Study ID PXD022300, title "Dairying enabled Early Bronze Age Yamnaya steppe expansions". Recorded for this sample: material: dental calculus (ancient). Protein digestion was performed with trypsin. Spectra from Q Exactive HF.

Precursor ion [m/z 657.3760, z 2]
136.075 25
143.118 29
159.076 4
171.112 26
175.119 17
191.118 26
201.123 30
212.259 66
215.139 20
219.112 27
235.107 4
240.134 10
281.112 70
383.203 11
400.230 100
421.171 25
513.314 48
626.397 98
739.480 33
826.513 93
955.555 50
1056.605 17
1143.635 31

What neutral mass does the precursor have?
It comes to 1312.737 Da, via (m/z − 1.00728) × 2.

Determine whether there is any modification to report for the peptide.
No, none to report.

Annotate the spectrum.
a2+ 143.118; b2+ 171.112; internal LS 201.123; b3-H2O+ 240.134; y3-NH3+ 383.203; y3+ 400.230; y4+ 513.314; y5+ 626.397; y6+ 739.480; y7+ 826.513; y8+ 955.555; y9+ 1056.605; y10+ 1143.635

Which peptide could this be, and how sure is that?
{"GLSTESILIPRQ": "confident, 99%"}